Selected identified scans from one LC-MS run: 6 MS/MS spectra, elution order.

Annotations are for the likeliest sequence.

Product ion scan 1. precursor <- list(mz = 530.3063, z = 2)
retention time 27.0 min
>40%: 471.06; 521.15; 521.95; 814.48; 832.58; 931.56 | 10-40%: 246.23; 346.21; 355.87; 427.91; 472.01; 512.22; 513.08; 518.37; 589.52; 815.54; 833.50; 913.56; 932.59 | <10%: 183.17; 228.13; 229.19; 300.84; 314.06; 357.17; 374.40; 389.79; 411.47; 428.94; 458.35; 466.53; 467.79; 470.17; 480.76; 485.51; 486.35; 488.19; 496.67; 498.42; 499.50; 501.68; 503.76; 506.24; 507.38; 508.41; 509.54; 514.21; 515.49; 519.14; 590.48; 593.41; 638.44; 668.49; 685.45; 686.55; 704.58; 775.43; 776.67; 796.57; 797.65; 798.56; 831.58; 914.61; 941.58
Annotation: 246.23 y(2); 589.52 y(5); 704.58 y(6); 775.43 y(7); 832.58 y(8); 931.56 y(9); 471.06 b(5); 685.45 b(7); 814.48 b(8); 913.56 b(9); 357.17 y(3)-H2O; 686.55 y(6)-H2O; 668.49 b(7)-NH3; 796.57 b(8)-H2O; 521.15 parent-H2O++; 472.01 b(5) isotope; 815.54 b(8) isotope; 833.50 y(8) isotope; 932.59 y(9) isotope
Proposed sequence: KVGADTIEVK, 99%
Mass error: +0.8 ppm | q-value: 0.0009

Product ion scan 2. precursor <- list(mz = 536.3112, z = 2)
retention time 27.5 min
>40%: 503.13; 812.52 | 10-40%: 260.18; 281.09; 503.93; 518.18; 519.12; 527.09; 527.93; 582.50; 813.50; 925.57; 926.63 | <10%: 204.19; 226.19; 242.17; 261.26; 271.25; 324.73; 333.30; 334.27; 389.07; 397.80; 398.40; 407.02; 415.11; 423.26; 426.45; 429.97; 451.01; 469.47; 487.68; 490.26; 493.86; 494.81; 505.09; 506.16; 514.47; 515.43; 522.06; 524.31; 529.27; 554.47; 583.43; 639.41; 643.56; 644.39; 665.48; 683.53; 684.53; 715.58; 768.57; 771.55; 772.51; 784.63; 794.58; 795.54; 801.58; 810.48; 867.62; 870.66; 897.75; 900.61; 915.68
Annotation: 260.18 y(2); 490.26 y(4); 801.58 y(7); 915.68 y(8); 469.47 b(4); 582.50 b(5); 683.53 b(6); 812.52 b(7); 925.57 b(8); 242.17 y(2)-H2O; 665.48 b(6)-H2O; 795.54 b(7)-NH3; 527.09 parent-H2O++; 583.43 b(5) isotope; 684.53 b(6) isotope; 813.50 b(7) isotope; 926.63 b(8) isotope
Proposed sequence: RNPTITEIK, 99%
Mass error: -0.5 ppm | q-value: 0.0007

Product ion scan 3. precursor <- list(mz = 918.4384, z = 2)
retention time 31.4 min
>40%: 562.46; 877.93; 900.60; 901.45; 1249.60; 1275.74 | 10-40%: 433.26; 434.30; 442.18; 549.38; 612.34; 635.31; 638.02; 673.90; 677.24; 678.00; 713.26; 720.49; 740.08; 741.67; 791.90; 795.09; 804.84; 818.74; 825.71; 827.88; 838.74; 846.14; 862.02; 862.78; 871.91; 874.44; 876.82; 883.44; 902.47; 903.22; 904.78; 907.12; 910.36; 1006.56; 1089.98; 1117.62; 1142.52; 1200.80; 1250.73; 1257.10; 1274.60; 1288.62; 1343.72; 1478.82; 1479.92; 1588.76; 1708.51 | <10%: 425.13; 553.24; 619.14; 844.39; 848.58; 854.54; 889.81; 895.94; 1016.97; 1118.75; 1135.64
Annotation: 562.46 y(5); 1006.56 y(9); 1135.64 y(10); 1249.60 y(11); 1478.82 y(13); 740.08 y(13)++; 1274.60 b(11); 638.02 b(11)++; 1588.76 b(14); 795.09 b(14)++; 1117.62 y(10)-H2O; 442.18 b(4)-NH3; 1142.52 b(10)-NH3; 1343.72 b(12)-H2O; 1118.75 y(10)-H2O isotope; 1250.73 y(11) isotope; 1479.92 y(13) isotope
Proposed sequence: NNETKNEESIDSNLTK, 99%
Mass error: +4.2 ppm | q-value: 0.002

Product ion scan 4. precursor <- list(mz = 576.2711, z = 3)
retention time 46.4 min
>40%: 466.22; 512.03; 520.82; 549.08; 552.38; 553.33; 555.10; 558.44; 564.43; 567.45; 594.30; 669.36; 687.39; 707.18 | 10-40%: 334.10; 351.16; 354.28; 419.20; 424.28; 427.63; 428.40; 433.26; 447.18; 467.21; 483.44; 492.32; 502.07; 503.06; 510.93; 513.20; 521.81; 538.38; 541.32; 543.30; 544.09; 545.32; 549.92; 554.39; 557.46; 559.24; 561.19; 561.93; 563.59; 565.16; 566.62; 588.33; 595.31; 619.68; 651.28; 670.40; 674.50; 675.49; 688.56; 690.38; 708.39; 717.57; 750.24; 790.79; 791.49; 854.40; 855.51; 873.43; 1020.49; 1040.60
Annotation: 351.16 y(3); 466.22 y(4); 594.30 y(5); 354.28 y(6)++; 854.40 y(7); 492.32 y(8)++; 520.82 y(9)++; 588.33 b(6); 687.39 b(7); 873.43 b(9); 1020.49 b(10); 510.93 b(10)++; 567.45 b(11)++; 717.57 b(14)++; 690.38 y(6)-NH3; 669.36 b(7)-H2O; 558.44 b(11)-H2O++; 707.18 y(13)++ or y(6); 467.21 y(4) isotope; 595.31 y(5) isotope; 688.56 b(7) isotope; 855.51 y(7) isotope
Proposed sequence: QSVSSVVGEM(+15.99)LQDGM(+15.99)K, 99%
Mass error: +0.1 ppm | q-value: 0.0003

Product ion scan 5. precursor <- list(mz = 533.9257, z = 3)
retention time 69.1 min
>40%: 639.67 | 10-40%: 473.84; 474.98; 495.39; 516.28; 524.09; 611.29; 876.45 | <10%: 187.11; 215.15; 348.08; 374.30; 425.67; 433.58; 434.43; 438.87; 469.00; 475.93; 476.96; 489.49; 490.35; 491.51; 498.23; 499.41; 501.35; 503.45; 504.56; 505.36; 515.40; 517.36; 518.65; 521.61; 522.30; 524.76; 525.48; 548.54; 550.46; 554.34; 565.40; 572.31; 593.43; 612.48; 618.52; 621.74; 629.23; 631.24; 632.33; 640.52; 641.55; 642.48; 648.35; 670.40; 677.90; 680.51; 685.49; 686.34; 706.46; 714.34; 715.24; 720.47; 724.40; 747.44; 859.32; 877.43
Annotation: 554.34 y(4); 611.29 y(5); 724.40 y(6); 550.46 y(9)++; 501.35 b(5); 648.35 b(6); 747.44 b(7); 876.45 b(8); 438.87 b(8)++; 495.39 b(9)++; 524.09 b(10)++; 612.48 y(5) isotope; 877.43 b(8) isotope
Proposed sequence: NSDAIFVELGDTYR, 99%
Mass error: -1.5 ppm | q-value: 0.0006

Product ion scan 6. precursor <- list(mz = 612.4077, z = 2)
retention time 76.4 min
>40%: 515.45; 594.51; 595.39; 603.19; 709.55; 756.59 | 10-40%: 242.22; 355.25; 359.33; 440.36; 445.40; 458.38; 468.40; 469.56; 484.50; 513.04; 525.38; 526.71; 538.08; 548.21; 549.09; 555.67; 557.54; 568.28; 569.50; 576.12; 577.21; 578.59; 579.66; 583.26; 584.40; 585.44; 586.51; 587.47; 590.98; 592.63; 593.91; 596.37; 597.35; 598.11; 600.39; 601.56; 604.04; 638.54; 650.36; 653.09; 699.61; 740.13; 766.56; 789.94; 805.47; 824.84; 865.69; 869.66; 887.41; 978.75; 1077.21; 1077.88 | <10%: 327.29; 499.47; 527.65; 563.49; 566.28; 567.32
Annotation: 359.33 y(3); 458.38 y(4); 515.45 y(5); 586.51 y(6); 699.61 y(7); 756.59 y(8); 869.66 y(9); 242.22 b(3); 355.25 b(4); 468.40 b(5); 525.38 b(6); 638.54 b(7); 709.55 b(8); 766.56 b(9); 865.69 b(10); 978.75 b(11); 1077.88 b(12); 327.29 a(4); 440.36 a(5) or y(4)-H2O; 603.19 parent-H2O++; 587.47 y(6) isotope
Proposed sequence: GALILGLAGVIVK, 99%
Mass error: -0.4 ppm | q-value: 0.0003

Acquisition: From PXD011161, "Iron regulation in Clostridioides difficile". The origin of the sample is Clostridioides difficile 050-P50-2011. Cells lysed by sonication in urea/thiourea/CHAPS buffer, acetone precipitation, SDS-PAGE with lanes cut into 10 slices, in-gel trypsin digestion; nanoLC (self-packed C18, 80 min acetic acid/acetonitrile gradient) on an Orbitrap Elite. The sample: material: cells (cytoplasmic proteome); genotype: wild type; treatment: high iron; dose: 15 µM iron; time: exponential growth phase; medium: Clostridium difficile minimal medium (CDMM). For digestion, trypsin was used. The fragmentation method was CID, and the measurements were made on LTQ Orbitrap Elite. Low-resolution MS/MS; allow 0.5 m/z on fragment masses.